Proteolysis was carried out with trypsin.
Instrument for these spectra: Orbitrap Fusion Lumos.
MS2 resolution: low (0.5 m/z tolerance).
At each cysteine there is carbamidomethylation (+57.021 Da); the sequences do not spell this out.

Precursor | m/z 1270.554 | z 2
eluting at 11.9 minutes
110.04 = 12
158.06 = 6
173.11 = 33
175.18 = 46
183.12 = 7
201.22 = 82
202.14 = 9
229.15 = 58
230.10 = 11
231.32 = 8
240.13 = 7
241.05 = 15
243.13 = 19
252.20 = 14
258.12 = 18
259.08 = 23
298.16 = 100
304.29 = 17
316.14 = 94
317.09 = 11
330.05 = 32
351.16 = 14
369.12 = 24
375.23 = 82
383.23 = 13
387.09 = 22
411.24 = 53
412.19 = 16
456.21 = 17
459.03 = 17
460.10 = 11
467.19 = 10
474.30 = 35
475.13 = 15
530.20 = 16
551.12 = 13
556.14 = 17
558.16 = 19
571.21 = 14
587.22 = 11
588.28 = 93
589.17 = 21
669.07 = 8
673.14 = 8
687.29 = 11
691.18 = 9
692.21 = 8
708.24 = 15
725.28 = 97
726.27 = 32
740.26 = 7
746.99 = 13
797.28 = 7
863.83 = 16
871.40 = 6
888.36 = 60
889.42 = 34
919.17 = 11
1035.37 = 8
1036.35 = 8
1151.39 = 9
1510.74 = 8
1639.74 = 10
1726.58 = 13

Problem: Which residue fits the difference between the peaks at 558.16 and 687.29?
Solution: Here the gap is 129.13, a match for glutamate (E) with its residue mass of 129.04.

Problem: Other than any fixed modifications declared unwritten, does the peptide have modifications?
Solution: No modifications to list.

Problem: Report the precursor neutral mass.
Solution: 2539.093 Da, i.e. (m/z − 1.00728) × 2.

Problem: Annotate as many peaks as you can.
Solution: 175.18 = y(1) +R | 304.29 = y(2) +E | 375.23 = y(3) +A | 474.30 = y(4) +V | 588.28 = y(5) +N | 725.28 = y(6) +H | 888.36 = y(7) +Y | 1035.37 = y(8) +F | 863.83 = y(14)++ | 229.15 = b(2) +DL | 316.14 = b(3) +S | 558.16 = b(5) +IE | 687.29 = b(6) +E | 158.06 = y(1)-NH3 | 456.21 = y(4)-H2O | 571.21 = y(5)-NH3 | 708.24 = y(6)-NH3 | 871.40 = y(7)-NH3 | 298.16 = b(3)-H2O | 411.24 = b(4)-H2O | 797.28 = b(7)-H2O | 201.22 = a(2) | 530.20 = a(5) | 110.04 = immonium H | 412.19 = b(4)-H2O isotope | 475.13 = y(4) isotope | 589.17 = y(5) isotope | 726.27 = y(6) isotope | 889.42 = y(7) isotope

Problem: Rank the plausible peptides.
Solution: DLSIEEQSECAQDFYHNVAER
Assignment confidence: 0.99